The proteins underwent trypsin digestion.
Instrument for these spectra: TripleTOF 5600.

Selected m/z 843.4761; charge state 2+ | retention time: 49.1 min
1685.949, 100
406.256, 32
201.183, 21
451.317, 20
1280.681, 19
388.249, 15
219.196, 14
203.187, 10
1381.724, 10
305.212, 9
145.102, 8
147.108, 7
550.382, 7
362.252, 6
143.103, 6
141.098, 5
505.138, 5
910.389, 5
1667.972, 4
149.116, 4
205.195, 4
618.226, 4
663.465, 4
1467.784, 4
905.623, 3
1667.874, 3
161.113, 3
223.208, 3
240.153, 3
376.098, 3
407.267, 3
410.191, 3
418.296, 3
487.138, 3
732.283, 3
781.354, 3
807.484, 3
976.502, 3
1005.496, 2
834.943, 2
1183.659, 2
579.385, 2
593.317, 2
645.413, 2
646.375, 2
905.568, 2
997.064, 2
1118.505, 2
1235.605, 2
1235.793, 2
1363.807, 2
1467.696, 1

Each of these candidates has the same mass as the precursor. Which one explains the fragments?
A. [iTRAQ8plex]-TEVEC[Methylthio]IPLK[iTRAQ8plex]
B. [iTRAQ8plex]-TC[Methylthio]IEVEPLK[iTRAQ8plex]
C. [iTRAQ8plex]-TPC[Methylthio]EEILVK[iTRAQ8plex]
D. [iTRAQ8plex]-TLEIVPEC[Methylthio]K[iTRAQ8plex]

Answer: C, [iTRAQ8plex]-TPC[Methylthio]EEILVK[iTRAQ8plex]. Matched ions (b and y): 3 for A, 3 for B, 7 for C and 3 for D.

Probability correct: 0.99
Explained peaks: 406.256 is b1; 451.317 is y1; 1280.681 is y8; 305.212 is intact tag; 550.382 is y2; 505.138 is internal PC[Methylthio]EE; 910.389 is b5; 618.226 is internal PC[Methylthio]EEI; 663.465 is y3; 376.098 is internal PC[Methylthio]E; 781.354 is b4; 834.943 is precursor-17(2+); 1235.605 is b8